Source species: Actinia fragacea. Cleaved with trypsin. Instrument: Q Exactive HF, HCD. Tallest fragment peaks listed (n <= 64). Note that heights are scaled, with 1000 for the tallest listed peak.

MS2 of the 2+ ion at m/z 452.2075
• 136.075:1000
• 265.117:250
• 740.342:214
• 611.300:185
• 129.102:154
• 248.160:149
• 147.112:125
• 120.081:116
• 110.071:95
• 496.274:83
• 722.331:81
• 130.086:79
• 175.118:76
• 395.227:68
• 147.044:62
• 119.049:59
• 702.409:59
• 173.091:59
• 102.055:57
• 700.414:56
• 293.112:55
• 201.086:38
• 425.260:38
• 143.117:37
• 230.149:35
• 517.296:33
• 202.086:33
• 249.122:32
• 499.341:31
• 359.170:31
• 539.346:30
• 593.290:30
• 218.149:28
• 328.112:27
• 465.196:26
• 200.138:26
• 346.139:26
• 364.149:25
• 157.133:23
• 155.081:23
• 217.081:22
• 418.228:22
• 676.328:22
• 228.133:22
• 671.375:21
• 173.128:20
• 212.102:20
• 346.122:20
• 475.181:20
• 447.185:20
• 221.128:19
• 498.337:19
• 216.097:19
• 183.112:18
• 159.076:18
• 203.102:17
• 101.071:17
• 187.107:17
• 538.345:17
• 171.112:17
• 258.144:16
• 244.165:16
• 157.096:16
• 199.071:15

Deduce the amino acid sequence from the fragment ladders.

Precursor at m/z 452.2075 and 2+, hence neutral mass 902.400 Da.

The y series is read from the C-terminus and starts from water plus a proton (19.018):
y1 147.112: +128.094 = K
y2 248.160: +101.048 = T
y3 395.227: +147.067 = F
y4 496.274: +101.047 = T
y5 611.300: +115.026 = D
y6 740.342: +129.042 = E
Gap from the last y ion to MH+: 163.07 = Y

matched_peptide = YEDTFTK; calculated_mass = 902.402 Da.

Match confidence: high
Annotation: 102.06 [E immonium] | 120.08 [F immonium] | 129.10 [y_1-H2O] | 130.09 [y_1-NH3] | 136.08 [Y immonium] | 147.11 [y_1] | 199.07 [internal DT-H2O] | 217.08 [internal DT] | 221.13 [internal TF-CO] | 230.15 [y_2-H2O] | 248.16 [y_2] | 249.12 [internal TF] | 265.12 [a_2] | 293.11 [b_2] | 328.11 [internal EDT-H2O] | 346.12 [internal EDT] | 346.14 [internal DTF-H2O] | 364.15 [internal DTF] | 395.23 [y_3] | 465.20 [internal DTFT] | 496.27 [y_4] | 593.29 [y_5-H2O] | 611.30 [y_5] | 722.33 [y_6-H2O] | 740.34 [y_6]